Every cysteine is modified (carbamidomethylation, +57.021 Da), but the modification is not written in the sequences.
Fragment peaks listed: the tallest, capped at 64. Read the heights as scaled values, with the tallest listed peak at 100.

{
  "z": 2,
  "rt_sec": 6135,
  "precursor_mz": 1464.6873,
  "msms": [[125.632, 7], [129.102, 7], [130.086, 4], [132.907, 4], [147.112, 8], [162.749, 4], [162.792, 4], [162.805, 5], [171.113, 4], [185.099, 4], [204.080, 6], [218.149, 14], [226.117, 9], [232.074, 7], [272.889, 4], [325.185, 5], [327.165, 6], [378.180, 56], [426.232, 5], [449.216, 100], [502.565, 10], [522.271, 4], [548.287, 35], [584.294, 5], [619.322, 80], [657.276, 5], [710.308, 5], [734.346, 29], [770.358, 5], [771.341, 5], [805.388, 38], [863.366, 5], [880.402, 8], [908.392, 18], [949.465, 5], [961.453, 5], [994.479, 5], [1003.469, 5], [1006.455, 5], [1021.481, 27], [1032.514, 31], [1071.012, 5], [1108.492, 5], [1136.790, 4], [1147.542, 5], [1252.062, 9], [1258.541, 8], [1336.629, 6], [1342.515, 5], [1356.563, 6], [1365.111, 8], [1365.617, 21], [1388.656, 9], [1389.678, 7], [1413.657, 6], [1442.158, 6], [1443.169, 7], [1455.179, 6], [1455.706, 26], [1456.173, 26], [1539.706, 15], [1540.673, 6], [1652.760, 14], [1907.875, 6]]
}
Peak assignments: y1 147.11; y2 218.15; y3 378.18; y4 449.22; y5 548.29; y6 619.32; y7 734.35; y8 805.39; y10 1032.51; y11 1147.54; y13 1389.68; y18 1907.88; y23^2 1252.06; y26^2 1365.62; b4 327.17; b5 426.23; b8 771.34; b9 908.39; b10 1021.48; b15 1539.71; b15^2 770.36; b16 1652.76; y1-H2O 129.10; y1-NH3 130.09; y20-NH3^2 1071.01; b6-H2O 522.27; b10-H2O 1003.47; a2 171.11; a9 880.40; precursor-NH3^2 1456.17; int. AC-CO 204.08; int. PGA 226.12; int. AC 232.07; int. PGAV 325.19
ID: TPGAVNACHLSCSALLQ(+0.98)DNIADAVACAK
Probability correct: 0.60
Also possible: TPGAVNACHLSCSALLQDNIADAVACAK isolated at M+1, 0.40
Either deamidation, or the instrument picked a heavier isotope.
From protein: Lysozyme C (LYZ, P61626)
Protein positions: 88-115
Protein's organism: Homo sapiens
Measured neutral mass: 2927.360 Da

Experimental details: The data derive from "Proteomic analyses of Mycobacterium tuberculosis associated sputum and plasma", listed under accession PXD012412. The study's record names Mycobacterium tuberculosis and Homo sapiens. Recorded for this sample: extract: FASP tryptic digest. Cleavage enzyme: trypsin. The instrument was Q Exactive, and the fragmentation method was HCD.